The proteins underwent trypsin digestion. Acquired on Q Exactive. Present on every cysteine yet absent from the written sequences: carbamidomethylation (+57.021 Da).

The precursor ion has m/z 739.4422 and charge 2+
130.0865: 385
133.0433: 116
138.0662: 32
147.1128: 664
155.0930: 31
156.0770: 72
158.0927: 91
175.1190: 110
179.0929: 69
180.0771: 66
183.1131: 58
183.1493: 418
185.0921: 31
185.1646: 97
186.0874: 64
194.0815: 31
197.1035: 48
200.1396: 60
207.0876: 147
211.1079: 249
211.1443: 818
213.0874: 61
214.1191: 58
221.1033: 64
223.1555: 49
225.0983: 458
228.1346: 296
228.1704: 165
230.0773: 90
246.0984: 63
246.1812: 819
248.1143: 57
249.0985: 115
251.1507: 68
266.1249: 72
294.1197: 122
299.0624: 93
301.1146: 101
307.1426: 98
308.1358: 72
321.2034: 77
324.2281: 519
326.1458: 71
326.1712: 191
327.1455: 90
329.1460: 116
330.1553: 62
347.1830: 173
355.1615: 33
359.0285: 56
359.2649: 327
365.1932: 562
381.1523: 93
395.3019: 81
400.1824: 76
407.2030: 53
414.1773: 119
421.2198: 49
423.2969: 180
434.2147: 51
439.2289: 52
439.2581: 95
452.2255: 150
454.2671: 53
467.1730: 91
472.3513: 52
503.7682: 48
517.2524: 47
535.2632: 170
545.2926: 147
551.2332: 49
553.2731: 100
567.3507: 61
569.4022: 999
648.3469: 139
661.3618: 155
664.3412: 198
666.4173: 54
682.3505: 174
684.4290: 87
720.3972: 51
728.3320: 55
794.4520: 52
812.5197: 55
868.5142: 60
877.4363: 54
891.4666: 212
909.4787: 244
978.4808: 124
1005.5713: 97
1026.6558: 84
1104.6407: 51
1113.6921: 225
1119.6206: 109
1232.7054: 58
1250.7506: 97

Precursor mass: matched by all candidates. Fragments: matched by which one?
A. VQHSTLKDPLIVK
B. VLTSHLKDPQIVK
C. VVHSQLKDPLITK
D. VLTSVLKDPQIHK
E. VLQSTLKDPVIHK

A, sequence VQHSTLKDPLIVK. Matches (b and y ions) = 19 for A, 5 for B, 1 for C, 1 for D and 1 for E.

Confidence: very strong, 99%
Identified fragments:
- 147.1128: y1 +K
- 246.1812: y2 +V
- 359.2649: y3 +I
- 472.3513: y4 +L
- 569.4022: y5 +P
- 684.4290: y6 +D
- 812.5197: y7 +K
- 1026.6558: y9 +TL
- 1113.6921: y10 +S
- 1250.7506: y11 +H
- 228.1346: b2 +VQ
- 365.1932: b3 +H
- 452.2255: b4 +S
- 553.2731: b5 +T
- 794.4520: b7 +LK
- 909.4787: b8 +D
- 503.7682: b9(2+) +P
- 1119.6206: b10 +L
- 1232.7054: b11 +I
- 130.0865: y1-17
- 228.1704: y2-18
- 666.4173: y6-18
- 211.1079: b2-17
- 347.1830: b3-18
- 434.2147: b4-18
- 535.2632: b5-18
- 648.3469: b6-18
- 891.4666: b8-18
- 200.1396: a2
- 183.1493: int PL-28
- 185.0921: int DP-28
- 197.1035: int HS-28
- 207.0876: int HS-18
- 211.1443: int PL
- 213.0874: int DP
- 225.0983: int HS
- 266.1249: int QH
- 308.1358: int HST-18
- 324.2281: int PLI
- 326.1458: int HST
- 326.1712: int DPL
- 423.2969: int PLIV
- 439.2289: int HSTL
- 439.2581: int DPLI
- 454.2671: int LKDP
Likely also present: VNDAVTTDGVQTTR/2 at m/z 738.87, with y1 175.1190, b2 214.1191, b3 329.1460, b4 400.1824, y6 661.3618, y8 877.4363, y9 978.4808